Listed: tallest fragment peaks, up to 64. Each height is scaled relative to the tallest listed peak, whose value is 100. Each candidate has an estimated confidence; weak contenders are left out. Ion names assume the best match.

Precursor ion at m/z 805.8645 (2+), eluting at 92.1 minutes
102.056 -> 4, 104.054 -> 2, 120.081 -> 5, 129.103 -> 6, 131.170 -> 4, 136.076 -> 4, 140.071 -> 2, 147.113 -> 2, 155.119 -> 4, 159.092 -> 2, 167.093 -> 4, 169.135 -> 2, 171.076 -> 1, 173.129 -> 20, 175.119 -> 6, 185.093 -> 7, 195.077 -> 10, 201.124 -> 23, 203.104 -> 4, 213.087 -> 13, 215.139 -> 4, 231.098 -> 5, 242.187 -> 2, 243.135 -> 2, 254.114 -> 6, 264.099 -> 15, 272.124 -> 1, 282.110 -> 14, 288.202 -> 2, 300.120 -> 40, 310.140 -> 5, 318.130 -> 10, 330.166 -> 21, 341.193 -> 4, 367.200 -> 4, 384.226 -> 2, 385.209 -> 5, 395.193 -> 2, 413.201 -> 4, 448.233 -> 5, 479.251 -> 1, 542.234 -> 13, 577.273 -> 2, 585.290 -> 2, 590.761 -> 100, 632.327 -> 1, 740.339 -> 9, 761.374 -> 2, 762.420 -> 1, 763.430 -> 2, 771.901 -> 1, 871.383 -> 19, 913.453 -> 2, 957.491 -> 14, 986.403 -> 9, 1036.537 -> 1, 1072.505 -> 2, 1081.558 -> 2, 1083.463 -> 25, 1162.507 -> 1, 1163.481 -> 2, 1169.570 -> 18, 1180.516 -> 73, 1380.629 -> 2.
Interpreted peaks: 175.119 [y1 +R] | 288.202 [y2 +L] | 448.233 [y3 +C[Carbamidomethyl]] | 577.273 [y4 +E] | 986.403 [y7 +DMY] | 1083.463 [y8 +P] | 542.234 [y8 2+] | 1180.516 [y9 +P] | 590.761 [y9 2+] | 1380.629 [y11 +SL] | 231.098 [b2 +ET] | 318.130 [b3 +S] | 740.339 [b7] | 871.383 [b8 +M] | 1163.481 [b10 +YE] | 1162.507 [y9-H2O] | 213.087 [b2-H2O] | 300.120 [b3-H2O] | 413.201 [b4-H2O] | 102.056 [a1] | 203.104 [a2] | 173.129 [internal-SL-CO] | 201.124 [internal-SL] | 310.140 [internal-PPD] | 104.054 [imm M] | 136.076 [imm Y]
Proposed peptides:
#1 ETSLPPDMYEC[Carbamidomethyl]LR (prob. 99%)
Formula: C68H107N17O24S2 | Precursor mass error: +1.7 ppm | Matched intensity: 69% | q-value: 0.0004 | Cleavage: one end was not made by the enzyme | Order not shown by the fragments: E1-T2

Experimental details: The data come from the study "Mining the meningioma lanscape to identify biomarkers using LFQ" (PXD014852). Biological source: Homo sapiens. Digestion protease: trypsin. Acquisition: HCD on Q Exactive.